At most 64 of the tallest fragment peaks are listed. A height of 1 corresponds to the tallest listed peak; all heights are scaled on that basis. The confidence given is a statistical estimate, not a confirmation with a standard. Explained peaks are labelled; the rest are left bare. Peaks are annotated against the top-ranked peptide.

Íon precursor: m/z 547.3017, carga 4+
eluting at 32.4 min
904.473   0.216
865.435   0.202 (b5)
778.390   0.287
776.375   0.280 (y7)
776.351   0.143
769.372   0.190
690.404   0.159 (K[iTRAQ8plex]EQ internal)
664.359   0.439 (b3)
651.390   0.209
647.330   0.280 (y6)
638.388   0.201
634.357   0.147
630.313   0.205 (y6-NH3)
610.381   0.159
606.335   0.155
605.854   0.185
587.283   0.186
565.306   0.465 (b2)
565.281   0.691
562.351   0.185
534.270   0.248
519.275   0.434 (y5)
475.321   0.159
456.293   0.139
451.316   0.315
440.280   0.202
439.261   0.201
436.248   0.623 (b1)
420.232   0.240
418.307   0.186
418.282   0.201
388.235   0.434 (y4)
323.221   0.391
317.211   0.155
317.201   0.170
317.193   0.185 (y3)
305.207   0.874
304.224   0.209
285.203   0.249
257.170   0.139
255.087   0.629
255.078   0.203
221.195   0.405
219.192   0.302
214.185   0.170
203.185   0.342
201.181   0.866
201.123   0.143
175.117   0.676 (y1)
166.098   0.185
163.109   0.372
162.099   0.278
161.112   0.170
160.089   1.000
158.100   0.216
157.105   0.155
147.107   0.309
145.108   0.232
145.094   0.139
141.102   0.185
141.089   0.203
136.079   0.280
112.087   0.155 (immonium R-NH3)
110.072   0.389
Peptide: [iTRAQ8plex]-MEVNSLK[iTRAQ8plex]EQMAAAR
Probability: 0.99
Modifications: an iTRAQ 8-plex tag on the N-terminus and an iTRAQ 8-plex tag on K7
Chemical formula: C78[13C]14H160N26[15N]2O28S2
Calculated mass: 2185.1809 Da
Mass error: -1.4 ppm
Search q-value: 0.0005
Organism: Mus musculus
Observed mass: 2185.178 Da
Order taken from the database: N4-S5, L6-K7

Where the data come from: Derived from Mus musculus. Conditions of this sample: material: cultured fibroblast cells; time: 24 h treatment; medium: DMEM with 10% fetal bovine serum; mixed in run: normal NIH-3T3 and Ras-transformed NIH-3T3 cells treated with vehicle (DMSO), geldanamycin, PU-H71 or pochoxime A. Enzyme: trypsin. The measurements were made on TripleTOF 5600.